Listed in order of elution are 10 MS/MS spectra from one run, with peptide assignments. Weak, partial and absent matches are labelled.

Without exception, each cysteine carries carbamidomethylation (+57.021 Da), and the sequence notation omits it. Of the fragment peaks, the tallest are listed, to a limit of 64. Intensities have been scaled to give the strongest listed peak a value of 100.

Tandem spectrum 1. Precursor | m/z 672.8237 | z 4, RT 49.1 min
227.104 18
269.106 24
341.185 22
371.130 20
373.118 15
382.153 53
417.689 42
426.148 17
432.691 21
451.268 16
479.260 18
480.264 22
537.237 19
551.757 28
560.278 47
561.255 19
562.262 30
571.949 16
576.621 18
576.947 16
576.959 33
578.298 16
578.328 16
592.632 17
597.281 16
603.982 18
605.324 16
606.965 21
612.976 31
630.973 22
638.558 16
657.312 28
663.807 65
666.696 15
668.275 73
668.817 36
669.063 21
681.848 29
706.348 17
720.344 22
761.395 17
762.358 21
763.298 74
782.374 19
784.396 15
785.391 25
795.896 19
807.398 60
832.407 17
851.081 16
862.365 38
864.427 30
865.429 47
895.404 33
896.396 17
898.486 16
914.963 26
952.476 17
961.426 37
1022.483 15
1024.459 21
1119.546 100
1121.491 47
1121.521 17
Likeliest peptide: HMHENNVVHLDLKPENIMCETK
Conf.: 99%
Chemical formula: C113H182N34O36S3; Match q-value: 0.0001; Observed mass: 2687.266 Da
Annotation: 227.104 [internal-PE]; 269.106 [b2]; 382.153 [b6^2]; 479.260 [internal-HLDL]; 537.237 [y4]; 561.255 [y9^2]; 576.621 [y14^3]; 576.959 [y14^3+i]; 597.281 [b10-18^2]; 638.558 [y21^4]; 663.807 [b11^2]; 668.275 [y5]; 681.848 [y11^2]; 720.344 [b12^2]; 763.298 [b6]; 784.396 [b13^2]; 795.896 [y13^2]; 807.398 [y20^3]; 851.081 [y21^3]; 862.365 [b7]; 864.427 [y14^2]; 895.404 [y7]; 961.426 [b8]; 1024.459 [y8]; 1121.491 [y9]

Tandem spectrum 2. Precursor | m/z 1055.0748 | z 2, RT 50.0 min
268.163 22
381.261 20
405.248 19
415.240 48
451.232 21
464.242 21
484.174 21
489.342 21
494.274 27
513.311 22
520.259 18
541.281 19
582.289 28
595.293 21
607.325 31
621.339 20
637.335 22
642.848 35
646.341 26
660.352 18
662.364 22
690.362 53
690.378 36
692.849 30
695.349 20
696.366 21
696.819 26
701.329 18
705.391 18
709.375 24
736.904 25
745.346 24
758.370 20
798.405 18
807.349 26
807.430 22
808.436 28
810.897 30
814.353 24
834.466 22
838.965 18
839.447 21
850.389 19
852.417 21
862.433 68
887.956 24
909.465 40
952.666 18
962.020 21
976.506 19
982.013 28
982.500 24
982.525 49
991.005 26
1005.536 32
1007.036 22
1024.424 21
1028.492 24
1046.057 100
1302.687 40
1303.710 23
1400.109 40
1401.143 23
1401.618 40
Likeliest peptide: VSVFFGGLPTKNDEETLKK
Conf.: 90%
Chemical formula: C96H153N23O30; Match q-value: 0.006; Observed mass: 2108.135 Da
Annotation: 268.163 [b3-18]; 415.240 [b4-18]; 451.232 [internal-VFFG]; 489.342 [y4]; 637.335 [b6]; 642.848 [y11-18^2]; 736.904 [y13^2]; 807.430 [b8]; 810.897 [b15^2]; 852.417 [b16-18^2]; 909.465 [b17-17^2]; 962.020 [y17^2]; 976.506 [y8]; 982.013 [b18^2]; 1005.536 [b10]; 1046.057 [precursor-18^2]; 1302.687 [y11]

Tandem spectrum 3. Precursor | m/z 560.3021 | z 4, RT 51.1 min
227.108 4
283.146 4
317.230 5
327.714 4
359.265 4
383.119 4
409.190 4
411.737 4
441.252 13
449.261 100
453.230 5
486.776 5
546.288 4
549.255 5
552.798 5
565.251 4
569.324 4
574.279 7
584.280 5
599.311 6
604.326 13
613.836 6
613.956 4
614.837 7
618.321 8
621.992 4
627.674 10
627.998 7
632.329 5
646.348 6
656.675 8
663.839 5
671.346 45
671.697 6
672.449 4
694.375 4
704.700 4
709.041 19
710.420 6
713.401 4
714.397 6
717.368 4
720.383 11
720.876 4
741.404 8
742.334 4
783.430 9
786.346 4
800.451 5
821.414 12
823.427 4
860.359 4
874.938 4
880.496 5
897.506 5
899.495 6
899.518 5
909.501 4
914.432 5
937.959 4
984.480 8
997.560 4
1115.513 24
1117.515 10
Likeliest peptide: IIMATNRPDTLDPALMRPGR
Conf.: 90%
Chemical formula: C95H164N30O28S2; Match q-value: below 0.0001; Observed mass: 2237.179 Da
Annotation: 449.261 [b8^2]; 569.324 [internal-PALMR]; 599.311 [y5-17]; 613.836 [b11^2]; 627.674 [y17^3]; 671.346 [b12^2]; 709.041 [y19^3]; 783.430 [b7-17]; 800.451 [b7]; 880.496 [y8-17]; 897.506 [b8]

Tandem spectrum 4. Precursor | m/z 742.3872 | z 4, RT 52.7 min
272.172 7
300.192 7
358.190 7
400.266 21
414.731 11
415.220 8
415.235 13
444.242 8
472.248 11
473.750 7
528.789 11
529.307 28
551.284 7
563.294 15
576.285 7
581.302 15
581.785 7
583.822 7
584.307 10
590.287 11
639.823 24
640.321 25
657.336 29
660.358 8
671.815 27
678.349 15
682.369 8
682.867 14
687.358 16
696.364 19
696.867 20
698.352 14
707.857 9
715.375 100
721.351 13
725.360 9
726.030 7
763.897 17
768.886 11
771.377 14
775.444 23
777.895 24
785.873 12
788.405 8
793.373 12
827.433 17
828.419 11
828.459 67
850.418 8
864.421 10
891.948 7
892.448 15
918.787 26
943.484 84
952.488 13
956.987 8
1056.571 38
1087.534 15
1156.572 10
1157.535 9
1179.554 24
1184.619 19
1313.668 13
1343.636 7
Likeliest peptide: IVSVEKHPDADSLYVEQIDLGEEKPR
Conf.: 99%
Chemical formula: C130H208N34O45; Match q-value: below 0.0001; Observed mass: 2965.520 Da
Annotation: 272.172 [y2]; 300.192 [b3]; 358.190 [y6^2]; 400.266 [y3]; 414.731 [y7^2]; 415.220 [internal-VSVE]; 444.242 [internal-SVEK]; 472.248 [y8^2]; 528.789 [y9^2]; 529.307 [y4]; 584.307 [y10-17^2]; 639.823 [b12^2]; 640.321 [b12^2+i]; 657.336 [y11^2]; 687.358 [b13-18^2]; 696.364 [b13^2]; 696.867 [b13^2+i]; 698.352 [y6-17]; 715.375 [y6]; 725.360 [y19^3]; 768.886 [b14-18^2]; 775.444 [b7-18]; 777.895 [b14^2]; 788.405 [y13^2]; 827.433 [b15^2]; 828.459 [y7]; 891.948 [b16^2]; 918.787 [y24^3]; 943.484 [y8]; 1056.571 [y9]; 1087.534 [y19^2]; 1184.619 [y10]; 1313.668 [y11]

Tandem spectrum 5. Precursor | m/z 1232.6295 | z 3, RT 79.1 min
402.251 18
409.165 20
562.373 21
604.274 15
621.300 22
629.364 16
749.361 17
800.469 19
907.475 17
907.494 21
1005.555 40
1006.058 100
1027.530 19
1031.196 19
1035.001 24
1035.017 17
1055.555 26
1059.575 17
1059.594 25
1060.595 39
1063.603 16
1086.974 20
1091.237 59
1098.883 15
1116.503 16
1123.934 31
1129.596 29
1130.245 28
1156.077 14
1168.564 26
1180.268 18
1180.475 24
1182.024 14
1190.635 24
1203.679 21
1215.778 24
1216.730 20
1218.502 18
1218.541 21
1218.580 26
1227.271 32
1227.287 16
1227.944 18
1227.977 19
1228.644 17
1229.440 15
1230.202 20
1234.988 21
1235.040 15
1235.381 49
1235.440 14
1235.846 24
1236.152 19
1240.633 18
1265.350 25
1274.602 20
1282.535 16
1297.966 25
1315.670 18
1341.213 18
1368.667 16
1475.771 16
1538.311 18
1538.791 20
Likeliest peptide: YFNPVGAHESGLIGEDPVGKPNNLMPYVAQVAVGR
Conf.: 90%
Chemical formula: C166H255N45O49S; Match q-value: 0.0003; Observed mass: 3694.867 Da
Annotation: 402.251 [y4]; 604.274 [b5-17]; 621.300 [b5]; 629.364 [y6]; 749.361 [b7]; 907.494 [y17^2]; 1005.555 [y19^2]; 1059.594 [y10]; 1091.237 [y32^3]; 1156.077 [y22^2]; 1190.635 [y11]; 1341.213 [y26^2]; 1368.667 [b13-17]; 1538.311 [y30^2]

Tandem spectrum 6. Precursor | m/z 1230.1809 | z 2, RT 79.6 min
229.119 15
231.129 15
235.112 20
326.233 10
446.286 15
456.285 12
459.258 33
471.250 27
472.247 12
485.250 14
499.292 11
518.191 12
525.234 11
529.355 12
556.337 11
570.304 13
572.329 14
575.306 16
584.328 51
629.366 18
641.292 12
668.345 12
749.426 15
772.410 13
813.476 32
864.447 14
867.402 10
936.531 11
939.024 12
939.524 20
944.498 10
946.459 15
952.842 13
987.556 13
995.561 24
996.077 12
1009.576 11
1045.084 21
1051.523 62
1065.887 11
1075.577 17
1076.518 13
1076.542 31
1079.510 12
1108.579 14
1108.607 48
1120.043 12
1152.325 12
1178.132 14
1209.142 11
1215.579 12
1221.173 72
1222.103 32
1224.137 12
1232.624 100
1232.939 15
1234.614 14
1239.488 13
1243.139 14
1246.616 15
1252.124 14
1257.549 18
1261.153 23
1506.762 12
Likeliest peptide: EVIELPVKHPELFDALGISQPK
Conf.: 90%
Chemical formula: C114H183N27O33; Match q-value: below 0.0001; Observed mass: 2458.347 Da
Annotation: 229.119 [b2]; 459.258 [y4]; 471.250 [b4]; 556.337 [a5]; 572.329 [y5]; 584.328 [b5]; 629.366 [y6]; 813.476 [y8]; 944.498 [b17^2]; 1075.577 [y10]; 1108.607 [b20^2]; 1221.173 [precursor-18^2]

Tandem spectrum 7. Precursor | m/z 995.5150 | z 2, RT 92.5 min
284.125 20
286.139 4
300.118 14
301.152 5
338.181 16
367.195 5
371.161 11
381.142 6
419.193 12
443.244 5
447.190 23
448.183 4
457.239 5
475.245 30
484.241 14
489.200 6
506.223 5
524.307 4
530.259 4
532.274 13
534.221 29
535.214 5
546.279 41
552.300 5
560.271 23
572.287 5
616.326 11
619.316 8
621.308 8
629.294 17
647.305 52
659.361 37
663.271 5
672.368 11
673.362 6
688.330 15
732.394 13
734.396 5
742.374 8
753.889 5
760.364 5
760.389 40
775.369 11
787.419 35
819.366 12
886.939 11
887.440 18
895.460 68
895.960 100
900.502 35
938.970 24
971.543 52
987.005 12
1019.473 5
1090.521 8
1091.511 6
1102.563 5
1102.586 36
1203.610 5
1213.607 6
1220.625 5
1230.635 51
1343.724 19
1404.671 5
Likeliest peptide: LSPDAYIQMALQLAHYR
Conf.: 99%
Chemical formula: C90H140N24O25S; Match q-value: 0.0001; Observed mass: 1989.015 Da
Annotation: 284.125 [internal-PDA]; 300.118 [internal-SPD]; 338.181 [y2]; 447.190 [internal-PDAY]; 475.245 [y3]; 484.241 [b5]; 546.279 [y4]; 560.271 [internal-PDAYI]; 629.294 [b6-18]; 647.305 [b6]; 659.361 [y5]; 672.368 [y11^2]; 688.330 [internal-PDAYIQ]; 732.394 [a7]; 742.374 [b7-18]; 753.889 [y12^2]; 760.389 [b7]; 787.419 [y6]; 886.939 [y15-17^2]; 887.440 [y15-17^2+i]; 895.460 [y15^2]; 895.960 [y15^2+i]; 900.502 [y7]; 938.970 [y16^2]; 971.543 [y8]; 987.005 [precursor-17^2]; 1019.473 [b9]; 1090.521 [b10]; 1102.586 [y9]; 1203.610 [b11]; 1213.607 [y10-17]; 1230.635 [y10]; 1343.724 [y11]

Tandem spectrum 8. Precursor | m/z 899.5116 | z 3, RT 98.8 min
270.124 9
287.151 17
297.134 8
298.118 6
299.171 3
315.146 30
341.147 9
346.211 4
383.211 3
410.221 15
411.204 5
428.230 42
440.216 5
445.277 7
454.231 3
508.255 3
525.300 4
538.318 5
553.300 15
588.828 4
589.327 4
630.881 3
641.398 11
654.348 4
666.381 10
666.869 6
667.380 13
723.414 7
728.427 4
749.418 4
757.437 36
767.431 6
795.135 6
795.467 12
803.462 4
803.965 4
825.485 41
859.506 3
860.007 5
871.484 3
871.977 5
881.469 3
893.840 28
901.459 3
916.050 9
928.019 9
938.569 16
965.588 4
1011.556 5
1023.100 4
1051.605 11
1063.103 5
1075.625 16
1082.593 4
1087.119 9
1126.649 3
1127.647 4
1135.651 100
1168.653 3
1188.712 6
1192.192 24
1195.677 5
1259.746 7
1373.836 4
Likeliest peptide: (pyro)-QW(ox)LPAGDVLLTMIAIHLPSPVVAQK
Conf.: 75%
Other candidates: (pyro)-QWLP(ox)AGDVLLTMIAIHLPSPVVAQK, 10%
Observed mass: 2695.513 Da
Annotation for the first candidate: 299.171 [internal-VAQ]; 341.147 [internal-PAGD]; 346.211 [y3]; 440.216 [internal-PAGDV]; 445.277 [y4]; 538.318 [y10^2]; 553.300 [internal-PAGDVL]; 641.398 [y6]; 728.427 [y7]; 757.437 [y22^3]; 795.135 [y23^3]; 795.467 [y23^3+i]; 825.485 [y8]; 859.506 [y16^2]; 860.007 [y16^2+i]; 916.050 [y17^2]; 938.569 [y9]; 965.588 [y18^2]; 1023.100 [y19^2]; 1051.605 [y20^2]; 1075.625 [y10]; 1087.119 [y21^2]; 1126.649 [y22-18^2]; 1135.651 [y22^2]; 1188.712 [y11]; 1192.192 [y23^2]; 1259.746 [y12]

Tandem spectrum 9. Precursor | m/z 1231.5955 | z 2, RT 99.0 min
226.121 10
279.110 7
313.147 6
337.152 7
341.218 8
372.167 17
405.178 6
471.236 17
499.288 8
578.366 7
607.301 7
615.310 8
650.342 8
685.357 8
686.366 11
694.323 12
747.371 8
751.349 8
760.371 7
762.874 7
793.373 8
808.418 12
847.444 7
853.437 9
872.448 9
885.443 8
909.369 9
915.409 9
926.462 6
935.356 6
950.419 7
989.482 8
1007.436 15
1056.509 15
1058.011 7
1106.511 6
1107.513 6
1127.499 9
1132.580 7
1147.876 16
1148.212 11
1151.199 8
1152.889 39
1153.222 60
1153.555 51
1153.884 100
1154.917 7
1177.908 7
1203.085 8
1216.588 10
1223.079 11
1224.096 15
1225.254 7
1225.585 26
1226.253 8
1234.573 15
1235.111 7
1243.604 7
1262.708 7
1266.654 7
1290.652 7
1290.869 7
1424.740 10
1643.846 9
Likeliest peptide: WNAVTLWAWDIVVDNCAICR
Conf.: 75%
Other candidates: MSQTRQMSGVTTSTSHYTSSRK at M+1, 5%; none of these, 20%
Observed mass: 2461.176 Da
Annotation for the first candidate: 372.167 [b3]; 471.236 [b4]; 685.357 [b6]; 853.437 [b7-18]; 1007.436 [y8]; 1106.511 [y9]; 1107.513 [y9+i]; 1223.079 [precursor-17^2]; 1225.585 [b10-18]; 1243.604 [b10]

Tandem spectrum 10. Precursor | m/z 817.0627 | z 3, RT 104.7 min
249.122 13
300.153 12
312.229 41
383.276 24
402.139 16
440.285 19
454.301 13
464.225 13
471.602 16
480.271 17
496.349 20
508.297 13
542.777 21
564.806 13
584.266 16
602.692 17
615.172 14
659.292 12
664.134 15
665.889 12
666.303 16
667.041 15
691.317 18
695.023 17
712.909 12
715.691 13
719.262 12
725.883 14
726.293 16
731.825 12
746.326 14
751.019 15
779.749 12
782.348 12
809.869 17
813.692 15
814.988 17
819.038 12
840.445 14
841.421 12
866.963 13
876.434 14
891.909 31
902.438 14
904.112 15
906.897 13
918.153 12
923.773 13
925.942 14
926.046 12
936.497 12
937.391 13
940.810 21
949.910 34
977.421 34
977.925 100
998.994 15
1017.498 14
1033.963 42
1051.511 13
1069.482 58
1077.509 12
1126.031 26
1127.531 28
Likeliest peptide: VVLALGDYMGVSCHACIGGTNVR
Conf.: 90%
Chemical formula: C103H169N31O32S3; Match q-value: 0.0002; Observed mass: 2448.166 Da
Annotation: 312.229 [b3]; 496.349 [b5]; 542.777 [y10^2]; 666.303 [y12^2]; 751.019 [y21^3]; 809.869 [y15^2]; 876.434 [y8]; 977.421 [y18^2]; 1033.963 [y19^2]; 1069.482 [y20^2]; 1126.031 [y21^2]

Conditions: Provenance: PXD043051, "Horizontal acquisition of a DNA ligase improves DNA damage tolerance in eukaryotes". This sample is of Adineta vaga origin. Recorded for this sample: material: whole animal soluble protein extract. Protease: trypsin. Note that the instrument was timsTOF Pro.